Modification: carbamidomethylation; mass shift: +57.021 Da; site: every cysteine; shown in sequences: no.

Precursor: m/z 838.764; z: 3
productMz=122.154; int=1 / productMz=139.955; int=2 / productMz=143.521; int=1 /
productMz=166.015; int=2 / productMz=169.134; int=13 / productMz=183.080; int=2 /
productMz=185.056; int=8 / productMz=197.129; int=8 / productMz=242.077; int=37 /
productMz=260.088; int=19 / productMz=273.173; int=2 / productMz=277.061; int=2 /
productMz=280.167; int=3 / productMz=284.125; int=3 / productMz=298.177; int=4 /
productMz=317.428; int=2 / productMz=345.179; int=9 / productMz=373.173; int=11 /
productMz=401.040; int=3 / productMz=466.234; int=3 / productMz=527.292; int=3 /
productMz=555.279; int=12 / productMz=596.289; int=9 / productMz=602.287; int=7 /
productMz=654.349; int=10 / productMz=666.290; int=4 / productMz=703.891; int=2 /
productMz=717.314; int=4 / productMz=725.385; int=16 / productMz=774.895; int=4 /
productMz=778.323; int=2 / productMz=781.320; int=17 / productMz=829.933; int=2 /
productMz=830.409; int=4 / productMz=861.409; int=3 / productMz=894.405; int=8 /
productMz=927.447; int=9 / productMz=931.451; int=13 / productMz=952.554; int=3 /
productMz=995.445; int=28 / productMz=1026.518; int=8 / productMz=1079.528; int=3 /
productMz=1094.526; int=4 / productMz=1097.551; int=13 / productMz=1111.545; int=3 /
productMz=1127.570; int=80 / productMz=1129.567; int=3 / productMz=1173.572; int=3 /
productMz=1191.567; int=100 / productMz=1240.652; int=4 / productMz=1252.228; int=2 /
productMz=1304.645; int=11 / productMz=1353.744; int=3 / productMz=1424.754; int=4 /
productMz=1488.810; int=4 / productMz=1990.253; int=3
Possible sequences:
1. DSGLPEGSLAVAILPVTLDTEM(+15.99)NR [0.99]
Calculated mass: 2513.2683 Da
Backbone bonds with an ion: 13 of 23
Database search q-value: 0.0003
Source protein: Dihydropteridine reductase (LOC113505357, A0A7E5WUH9)
Protein positions: 160-183
Neutral mass: 2513.270 Da
Order not fixed by the main ion series: D1-G3, P5-L9, T20-R24
Peaks accounted for: {"666.290": "y5", "781.320": "y6 +D", "894.405": "y7 +L", "995.445": "y8 +T", "1094.526": "y9 +V", "1191.567": "y10 +P", "596.289": "y10 2+", "1304.645": "y11 +L", "829.933": "y15 2+", "260.088": "b3 +DSG", "373.173": "b4 +L", "927.447": "b10", "1026.518": "b11 +V", "1097.551": "b12 +A", "602.287": "y5-CH4SO", "717.314": "y6-CH4SO", "931.451": "y8-CH4SO", "1127.570": "y10-CH4SO", "1173.572": "y10-H2O", "1240.652": "y11-CH4SO", "1353.744": "y12-CH4SO", "185.056": "b2-H2O", "242.077": "b3-H2O", "1079.528": "b12-H2O", "345.179": "a4", "169.134": "int(PV-CO)", "197.129": "int(PV)", "280.167": "int(PVT-H2O)", "284.125": "int(PEG)", "298.177": "int(PVT)", "555.279": "int(PEGSLA)"}

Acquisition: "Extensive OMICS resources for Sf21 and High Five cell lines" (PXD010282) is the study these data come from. The study's record names Spodoptera frugiperda and Trichoplusia ni. Experimental condition: strain: High Five; material: cells; extract: tryptic peptides, high pH reversed-phase prefractionated; method: MaxQuant Andromeda peak list, HCD FTMS. Protein cleavage by trypsin. Processing: isotope clusters collapsed and converted to charge 1; other peaks left as measured.